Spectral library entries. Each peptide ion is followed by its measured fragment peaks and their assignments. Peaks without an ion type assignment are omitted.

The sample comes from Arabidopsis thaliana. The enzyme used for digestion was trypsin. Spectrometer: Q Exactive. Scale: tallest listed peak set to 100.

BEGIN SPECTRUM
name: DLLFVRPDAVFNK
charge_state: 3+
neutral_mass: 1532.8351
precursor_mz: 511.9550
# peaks
120.082	31 (immonium F)
129.103	28 (y1-H2O)
130.087	8 (y1-NH3)
147.113	12 (y1)
201.124	100 (a2)
229.119	28 (b2)
243.146	1 (y2-H2O)
244.130	8 (y2-NH3)
261.157	17 (y2)
262.119	2 (int(FN))
342.204	3 (b3)
391.200	3 (y3-NH3)
403.246	3 (int(FVR))
408.227	8 (y3)
473.760	1 (y8^2)
516.333	3 (int(LFVR))
523.296	9 (y9^2)
588.316	2 (y10-NH3^2)
596.830	19 (y10^2)
644.861	1 (y11-NH3^2)
653.372	10 (y11^2)
790.413	3 (y7)
1045.587	9 (y9)
END SPECTRUM
Certainty: almost certain, 99%

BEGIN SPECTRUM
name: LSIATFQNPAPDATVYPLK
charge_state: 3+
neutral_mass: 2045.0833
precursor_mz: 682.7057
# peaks
120.082	58 (immonium F)
129.103	25 (y1-H2O)
130.087	11 (y1-NH3)
136.077	13 (immonium Y)
141.102	11 (int(PA-CO))
147.114	17 (y1)
169.098	11 (int(PA))
173.129	10 (a2)
183.150	33 (int(PL-CO))
201.124	18 (b2)
211.145	24 (int(PL))
212.104	9 (int(NP))
213.089	17 (int(PD))
243.110	13 (int(QN))
276.135	12 (int(FQ))
284.125	17 (int(APD))
296.199	18 (b3-H2O)
357.251	50 (y3)
385.246	9 (b4)
390.179	9 (int(FQN))
468.284	10 (b5-H2O)
502.277	25 (y9^2)
520.316	34 (y4)
647.306	24 (int(PDATVY))
791.475	17 (y7)
857.452	22 (b8-H2O)
875.469	26 (b8)
906.499	16 (y8)
1003.552	100 (y9)
1171.630	13 (y11)
END SPECTRUM
Certainty: almost certain, 99%